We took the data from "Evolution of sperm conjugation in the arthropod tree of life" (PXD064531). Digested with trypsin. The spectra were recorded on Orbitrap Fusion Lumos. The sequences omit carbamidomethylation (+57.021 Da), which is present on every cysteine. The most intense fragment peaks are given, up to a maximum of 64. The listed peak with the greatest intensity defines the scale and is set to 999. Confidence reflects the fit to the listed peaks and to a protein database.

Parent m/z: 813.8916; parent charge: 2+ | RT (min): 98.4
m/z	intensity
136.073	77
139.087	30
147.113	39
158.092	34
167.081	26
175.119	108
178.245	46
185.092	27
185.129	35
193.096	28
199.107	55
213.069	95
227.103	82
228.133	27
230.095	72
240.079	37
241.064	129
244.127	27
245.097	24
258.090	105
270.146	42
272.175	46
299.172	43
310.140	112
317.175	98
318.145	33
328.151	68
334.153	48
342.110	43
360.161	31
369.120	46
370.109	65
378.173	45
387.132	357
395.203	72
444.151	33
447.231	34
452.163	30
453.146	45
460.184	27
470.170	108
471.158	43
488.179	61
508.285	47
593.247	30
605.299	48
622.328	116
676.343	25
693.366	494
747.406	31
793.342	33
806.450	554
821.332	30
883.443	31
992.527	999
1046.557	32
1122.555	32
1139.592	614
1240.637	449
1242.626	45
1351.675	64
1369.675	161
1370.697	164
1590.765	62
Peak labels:
992.527  y8
1139.592  y9
806.450  y7
693.366  y6
1240.637  y10
387.132  b3
1369.675  y11
622.328  y5
310.140  int PET-H2O
470.170  b4-H2O
175.119  y1
258.090  b2
227.103  int PE
136.073  Imm-Y
395.203  y3
230.095  a2
328.151  int PET
1351.675  y11-H2O
488.179  b4
199.107  int PE-CO
334.153  int FW
605.299  y5-NH3
508.285  y4
369.120  b3-H2O
378.173  y3-NH3
299.172  int IAN
240.079  b2-H2O
185.129  int IA
158.092  y1-NH3
821.332  b6
228.133  int NL
460.184  a4
676.343  y6-NH3
First choice: CPETFWIANLGYR
How sure: near certain
Precursor mass error: +1.6 ppm
Explained intensity: 78%
Backbone bonds with an ion: 10 of 12
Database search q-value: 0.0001
Stretches of unproven order: C1-P2, G11-Y12